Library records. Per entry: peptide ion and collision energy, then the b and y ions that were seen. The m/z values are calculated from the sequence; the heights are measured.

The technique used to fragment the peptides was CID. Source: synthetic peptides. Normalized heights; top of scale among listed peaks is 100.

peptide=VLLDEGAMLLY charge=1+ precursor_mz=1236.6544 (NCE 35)
441.271	2	b4
539.290	1	y4
570.313	3	b5
610.327	1	y5
667.348	3	y6
698.372	9	b7
796.391	2	y7
829.412	28	b8
911.418	2	y8
942.496	94	b9
1024.502	3	y9
1055.581	100	b10

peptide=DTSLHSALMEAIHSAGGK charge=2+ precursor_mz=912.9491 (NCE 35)
261.156	2	y3
304.114	1	b3
332.193	6	y4
417.198	2	b4
419.225	20	y5
435.227	1	y9++
478.729	2	b9++
500.748	1	y10++
543.250	1	b10++
554.257	26	b5
556.284	36	y6
557.290	4	y11++
578.769	1	b11++
592.808	1	y12++
635.311	1	b12++
636.324	5	y13++
641.289	21	b6
669.368	19	y7
703.840	5	b13++
704.854	52	y14++
712.326	24	b7
740.405	36	y8
747.356	5	b14++
761.396	10	y15++
782.875	6	b15++
804.912	18	y16++
811.386	11	b16++
825.410	45	b8
839.896	21	b17++
855.436	68	y17++
869.448	38	y9
956.451	23	b9
1000.488	64	y10
1085.493	27	b10
1113.572	60	y11
1156.530	34	b11
1184.609	57	y12
1269.614	45	b12
1271.641	100	y13
1406.673	24	b13
1408.700	35	y14
1493.705	7	b14
1521.784	1	y15
1564.742	6	b15
1608.816	1	y16
1621.764	1	b16
1678.785	1	b17

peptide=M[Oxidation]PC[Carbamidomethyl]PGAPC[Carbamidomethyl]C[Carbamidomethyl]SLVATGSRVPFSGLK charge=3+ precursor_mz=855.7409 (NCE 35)
245.095	1	b2
260.197	1	y2
276.163	1	y5++
317.218	1	y3
374.224	1	y7++
404.250	1	y4
405.126	6	b3
452.274	1	y8++
502.179	1	b4
524.301	1	y10++
551.319	1	y5
559.200	1	b5
574.825	1	y11++
610.343	1	y12++
630.237	5	b6
648.372	3	y6
659.878	2	y13++
716.420	1	y14++
727.290	1	b7
747.440	2	y7
759.936	1	y15++
839.951	3	y16++
903.541	1	y8
909.891	1	b17++
919.966	2	y17++
959.426	3	b18++
968.493	60	y18++
990.573	1	y9
1004.011	5	y19++
1007.952	1	b19++
1047.595	1	y10
1081.486	100	b20++
1134.384	1	b10
1148.642	1	y11
1153.513	2	b22++
1161.064	10	y22++
1210.055	5	b23++
1219.679	3	y12
1247.468	1	b11
1318.748	1	y13
1346.536	1	b12
1417.573	1	b13
1431.832	1	y14
1518.864	1	y15
1678.895	1	y16

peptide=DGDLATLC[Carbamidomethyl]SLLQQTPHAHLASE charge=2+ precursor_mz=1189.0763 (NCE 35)
401.167	2	b4
419.214	1	y4
472.204	4	b5
556.273	18	y5
573.251	4	b6
627.310	19	y6
666.339	1	y12++
686.336	7	b7
722.881	1	y13++
764.369	22	y7
766.397	2	y14++
846.366	9	b8
846.412	9	y15++
861.421	100	y8
902.954	5	y16++
911.444	2	b17++
933.398	6	b9
953.478	22	y17++
962.469	54	y9
979.973	11	b18++
988.997	5	y18++
1036.515	29	b19++
1045.539	20	y19++
1046.482	18	b10
1072.034	63	b20++
1090.528	17	y10
1103.052	4	y20++
1115.550	31	b21++
1131.563	25	y21++
1159.566	21	b11
1218.586	20	y11
1287.625	13	b12
1331.670	55	y12
1415.683	19	b13
1444.754	19	y13
1516.731	27	b14
1531.786	39	y14
1613.784	1	b15
1691.817	45	y15
1750.843	5	b16
1804.901	16	y16
1821.880	6	b17
1905.949	9	y17
1958.939	1	b18
1976.986	2	y18

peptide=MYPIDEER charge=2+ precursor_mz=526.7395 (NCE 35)
175.119	1	y1
295.111	29	b2
304.162	1	y2
379.688	55	y6++
392.164	1	b3
433.204	2	y3
461.219	2	y7++
505.248	1	b4
548.231	3	y4
620.275	2	b5
661.315	2	y5
749.317	1	b6
758.368	100	y6
878.360	1	b7
921.431	2	y7

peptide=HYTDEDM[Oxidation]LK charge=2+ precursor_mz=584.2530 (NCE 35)
259.106	1	b4++
260.197	2	y2
301.130	67	b2
326.155	1	y5++
381.140	1	b6++
402.177	3	b3
407.232	13	y3
454.658	2	b7++
511.200	1	b8++
515.724	3	y8++
517.204	17	b4
522.259	8	y4
646.247	5	b5
651.302	19	y5
761.274	16	b6
766.329	10	y6
867.376	100	y7
908.309	6	b7
1021.393	9	b8
1030.440	38	y8

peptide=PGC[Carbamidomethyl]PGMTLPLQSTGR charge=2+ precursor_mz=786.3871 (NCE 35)
232.140	1	y2
315.112	30	b3
333.188	3	y3
412.165	3	b4
420.220	6	y4
436.253	2	y8++
469.186	2	b5
548.279	4	y5
552.298	2	y10++
600.227	18	b6
629.335	13	y12++
661.363	4	y6
701.275	15	b7
709.350	33	y13++
758.416	100	y7
814.359	18	b8
871.500	25	y8
911.411	3	b9
972.547	35	y9
1024.495	4	b10
1103.588	7	y10
1152.554	4	b11
1160.609	6	y11
1239.586	5	b12
1257.662	68	y12
1340.634	1	b13
1397.655	3	b14
1417.693	2	y13
1474.714	1	y14

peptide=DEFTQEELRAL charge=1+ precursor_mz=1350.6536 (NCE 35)
392.145	1	b3
472.324	8	y4
493.193	1	b4
601.367	7	y5
621.251	1	b5
730.409	2	y6
750.294	2	b6
858.468	2	y7
879.337	2	b7
959.516	3	y8
992.421	1	b8
1106.584	37	y9
1148.522	18	b9
1219.559	7	b10
1235.627	100	y10

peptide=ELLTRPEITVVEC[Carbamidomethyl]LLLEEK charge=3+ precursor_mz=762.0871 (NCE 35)
243.134	10	b2
276.155	4	y2
307.187	1	b5++
316.187	2	y5++
356.218	4	b3
405.198	15	y3
420.235	2	b7++
457.266	5	b4
517.265	9	y8++
518.282	25	y4
527.301	5	b9++
566.800	10	y9++
576.835	15	b10++
613.367	12	b5
616.334	14	y10++
626.369	25	b11++
631.366	30	y5
690.890	17	b12++
710.420	18	b6
723.400	29	y12++
744.450	100	y6
787.921	8	y13++
827.448	13	b14++
836.447	10	y14++
839.462	10	b7
904.481	23	y7
914.498	13	y15++
940.532	34	b16++
952.546	8	b8
965.022	12	y16++
1005.053	23	b17++
1021.564	31	y17++
1033.523	28	y8
1053.594	5	b9
1069.574	29	b18++
1078.106	8	y18++
1132.592	12	y9
1152.662	5	b10
1231.660	3	y10
1251.731	1	b11
1332.708	1	y11
1380.773	1	b12
1540.804	1	b13
1653.888	1	b14
1671.887	1	y14
1827.988	1	y15